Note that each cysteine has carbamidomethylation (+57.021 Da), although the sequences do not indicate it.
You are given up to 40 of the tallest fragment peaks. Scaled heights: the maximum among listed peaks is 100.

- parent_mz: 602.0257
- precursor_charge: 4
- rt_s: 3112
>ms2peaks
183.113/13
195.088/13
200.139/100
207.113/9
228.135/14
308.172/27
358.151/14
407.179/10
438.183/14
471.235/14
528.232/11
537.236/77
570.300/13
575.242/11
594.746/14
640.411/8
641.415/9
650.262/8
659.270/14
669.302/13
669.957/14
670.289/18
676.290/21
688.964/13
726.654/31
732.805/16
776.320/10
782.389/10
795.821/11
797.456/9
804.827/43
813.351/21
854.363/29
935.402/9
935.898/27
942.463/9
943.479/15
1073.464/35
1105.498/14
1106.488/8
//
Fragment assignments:
438.18 → y3 +CMK
575.24 → y4 +H
676.29 → y5 +T
813.35 → y6 +H
407.18 → y6^2
1073.46 → y8 +PY
537.24 → y8^2
594.75 → y9^2 +D
659.27 → y10^2 +E
732.81 → y11^2 +F
776.32 → y12^2 +S
804.83 → y13^2 +G
854.36 → y14^2 +V
935.90 → y15^2 +Y
669.96 → y16^3 +H
688.96 → y17^3 +G
726.65 → y18^3 +L
228.14 → b2 +NI
528.23 → y8-H2O^2
650.26 → y10-H2O^2
795.82 → y13-H2O^2
200.14 → a2
195.09 → int GH
308.17 → int LGH
358.15 → int GHY
471.24 → int LGHY
670.29 → y16^3 13C
Proposed peptide: NILGHYVGSFEDPYHTHCMK
Confidence: 99%
Alternatives: nothing close
Modifications: only the fixed ones
Calculated mass: 2404.0729 Da
Share of listed intensity explained: 82%
Bond coverage: 15 of 19
Species: Mus musculus
Neutral mass: 2404.074 Da
Residues whose order the peaks leave open: N1-I2, P13-Y14, C18-K20

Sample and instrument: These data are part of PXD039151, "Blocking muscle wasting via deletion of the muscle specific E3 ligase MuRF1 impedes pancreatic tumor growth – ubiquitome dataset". Organism: Mus musculus. The sample: material: tibialis anterior muscle (pooled); extract: diGly (K-ε-GG) ubiquitin remnant peptide enrichment. Cleavage enzyme: trypsin. Instrument: Orbitrap Fusion Lumos (fragmentation by HCD).